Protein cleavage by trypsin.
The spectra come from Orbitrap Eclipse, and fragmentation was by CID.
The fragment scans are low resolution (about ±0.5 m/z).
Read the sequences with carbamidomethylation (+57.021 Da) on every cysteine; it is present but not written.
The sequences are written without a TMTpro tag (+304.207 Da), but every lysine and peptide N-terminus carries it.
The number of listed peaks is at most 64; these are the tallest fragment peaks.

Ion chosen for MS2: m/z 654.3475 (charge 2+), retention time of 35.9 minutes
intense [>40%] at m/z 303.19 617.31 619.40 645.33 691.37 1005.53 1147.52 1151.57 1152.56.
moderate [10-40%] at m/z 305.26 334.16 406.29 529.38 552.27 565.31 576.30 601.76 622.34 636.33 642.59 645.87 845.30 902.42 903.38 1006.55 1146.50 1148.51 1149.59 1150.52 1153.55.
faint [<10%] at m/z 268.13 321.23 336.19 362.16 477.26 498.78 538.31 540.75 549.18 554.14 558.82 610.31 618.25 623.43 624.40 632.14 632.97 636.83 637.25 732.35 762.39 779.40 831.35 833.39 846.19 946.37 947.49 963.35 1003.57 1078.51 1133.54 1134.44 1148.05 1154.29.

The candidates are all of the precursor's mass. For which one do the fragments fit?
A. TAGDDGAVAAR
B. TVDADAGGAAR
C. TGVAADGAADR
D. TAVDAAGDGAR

Final answer: D, TAVDAAGDGAR. Compare the matched b and y ions: 5 for A, 5 for B, 6 for C and 13 for D.

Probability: 99%
Peak labels: 303.19 (y3) | 617.31 (y7) | 732.35 (y8) | 831.35 (y9) | 902.42 (y10) | 406.29 (b1) | 477.26 (b2) | 576.30 (b3) | 691.37 (b4) | 762.39 (b5) | 833.39 (b6) | 1005.53 (b8) | 1133.54 (b10) | 645.33 (precursor-H2O++) | 618.25 (y7 13C) | 903.38 (y10 13C) | 1006.55 (b8 13C) | 1134.44 (b10 13C)